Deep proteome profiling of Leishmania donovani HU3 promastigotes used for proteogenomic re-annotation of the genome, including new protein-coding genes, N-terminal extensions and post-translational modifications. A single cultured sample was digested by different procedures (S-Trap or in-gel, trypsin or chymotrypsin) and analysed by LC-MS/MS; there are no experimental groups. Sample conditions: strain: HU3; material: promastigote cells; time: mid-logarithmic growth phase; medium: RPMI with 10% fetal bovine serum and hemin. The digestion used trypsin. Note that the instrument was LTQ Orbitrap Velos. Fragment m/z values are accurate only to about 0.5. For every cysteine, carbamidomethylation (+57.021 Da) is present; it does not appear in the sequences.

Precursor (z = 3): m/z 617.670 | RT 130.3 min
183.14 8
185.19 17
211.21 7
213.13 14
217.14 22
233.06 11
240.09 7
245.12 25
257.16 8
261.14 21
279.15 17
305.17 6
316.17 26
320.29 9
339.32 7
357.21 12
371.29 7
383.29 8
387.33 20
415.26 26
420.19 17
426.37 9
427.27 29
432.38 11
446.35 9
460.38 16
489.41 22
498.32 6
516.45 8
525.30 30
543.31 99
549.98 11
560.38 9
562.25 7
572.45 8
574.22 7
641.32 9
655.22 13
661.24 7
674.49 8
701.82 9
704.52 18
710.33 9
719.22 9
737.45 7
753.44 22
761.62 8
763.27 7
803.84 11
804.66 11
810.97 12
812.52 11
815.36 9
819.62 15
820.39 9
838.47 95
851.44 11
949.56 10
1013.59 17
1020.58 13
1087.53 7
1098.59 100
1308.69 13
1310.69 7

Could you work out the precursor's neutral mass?
Applying (m/z − 1.00728) × 3 yields 1849.988 Da.

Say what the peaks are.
{"y3": 305.17, "y5": 489.41, "y7^2": 371.29, "y8": 838.47, "y8^2": 420.19, "y10": 1098.59, "y10^2": 549.98, "y12": 1308.69, "y12^2": 655.22, "y13^2": 719.22, "y15^2": 803.84, "b2": 245.12, "b3": 316.17, "b4": 415.26, "b5": 543.31, "b7": 753.44, "b9": 1013.59, "b5-H2O": 525.30, "b9-H2O^2": 498.32, "a2 or y2-NH3": 217.14}

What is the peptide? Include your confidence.
PFAVQPLPYPHDALASK
Match probability: 99%

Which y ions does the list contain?
y3, y5, y7, y8, y10, y12, y13 and y15.

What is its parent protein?
Superoxide dismutase (CGC21_20510, A0A3S7X5M7), residues 2 to 18; number of other genes with the same peptide: 2.